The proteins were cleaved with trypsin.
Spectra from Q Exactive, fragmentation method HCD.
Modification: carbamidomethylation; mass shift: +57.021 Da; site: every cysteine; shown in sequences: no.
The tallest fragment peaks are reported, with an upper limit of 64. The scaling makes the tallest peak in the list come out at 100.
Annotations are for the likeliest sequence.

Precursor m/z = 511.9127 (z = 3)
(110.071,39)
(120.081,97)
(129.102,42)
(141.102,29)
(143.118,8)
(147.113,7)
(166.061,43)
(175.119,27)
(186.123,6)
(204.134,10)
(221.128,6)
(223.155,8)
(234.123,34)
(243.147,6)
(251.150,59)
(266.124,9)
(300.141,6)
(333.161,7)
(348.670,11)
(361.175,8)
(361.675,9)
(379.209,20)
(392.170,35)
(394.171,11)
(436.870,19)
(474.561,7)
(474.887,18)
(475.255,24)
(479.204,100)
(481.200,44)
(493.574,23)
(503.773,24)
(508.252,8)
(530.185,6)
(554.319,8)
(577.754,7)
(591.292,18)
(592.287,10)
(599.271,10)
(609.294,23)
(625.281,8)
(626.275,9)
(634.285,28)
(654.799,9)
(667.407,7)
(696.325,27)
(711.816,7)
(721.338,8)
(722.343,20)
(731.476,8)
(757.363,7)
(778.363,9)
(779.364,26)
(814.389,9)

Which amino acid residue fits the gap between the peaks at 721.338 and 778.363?
The spacing comes out at 57.025. That corresponds to glycine (G), residue mass 57.021.

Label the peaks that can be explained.
110.07: Imm-H | 120.08: Imm-F | 175.12: y1+ | 223.16: a2+ | 251.15: b2+ | 266.12: int(HQ) | 361.18: y5++ | 379.21: b3+ | 392.17: y3+ | 479.20: y4+ | 508.25: b4+ | 591.29: b5-H2O+ | 609.29: b5+ | 721.34: y5+ | 778.36: y6+

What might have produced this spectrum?
IHQETFGK[+114.0429]SGCR, almost certain, 99%